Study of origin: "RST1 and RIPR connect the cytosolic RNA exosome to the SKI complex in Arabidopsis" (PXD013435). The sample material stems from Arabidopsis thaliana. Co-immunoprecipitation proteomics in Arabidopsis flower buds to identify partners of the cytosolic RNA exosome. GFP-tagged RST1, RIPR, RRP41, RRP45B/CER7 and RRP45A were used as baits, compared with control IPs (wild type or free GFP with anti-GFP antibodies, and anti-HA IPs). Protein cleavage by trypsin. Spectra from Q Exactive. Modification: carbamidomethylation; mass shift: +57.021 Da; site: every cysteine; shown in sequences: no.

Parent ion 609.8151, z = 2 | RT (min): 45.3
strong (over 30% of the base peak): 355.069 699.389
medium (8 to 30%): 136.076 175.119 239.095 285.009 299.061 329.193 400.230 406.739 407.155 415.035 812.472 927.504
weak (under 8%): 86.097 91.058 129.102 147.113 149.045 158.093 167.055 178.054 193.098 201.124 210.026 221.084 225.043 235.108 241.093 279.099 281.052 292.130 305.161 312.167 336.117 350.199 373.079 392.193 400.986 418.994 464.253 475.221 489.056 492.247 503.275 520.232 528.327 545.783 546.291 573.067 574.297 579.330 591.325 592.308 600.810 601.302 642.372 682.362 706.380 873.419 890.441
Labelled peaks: y1 +R 175.119, y3 +PG 329.193, y4 +A 400.230, y5 +K 528.327, y6 +N 642.372, y7 +G 699.389, y7^2 350.199, y8 +I 812.472, y8^2 406.739, y9 +D 927.504, y9^2 464.253, y10^2 +Y 545.783, y11^2 +G 574.297, b3 +AGY 292.130, b4 +D 407.155, b9 890.441, y1-17 158.093, y3-17 312.167, y7-17 682.362, b9-17 873.419, precursor-18^2 600.810, precursor-17^2 601.302, int YD 279.099, int GYD 336.117, immonium L/I 86.097, immonium Y 136.076
ID: AGYDIGNKAPGR
Assignment confidence: 99%
Formula: C52H83N17O17 | Observed mass: 1217.616 Da | Residues whose order the peaks leave open: P10-G11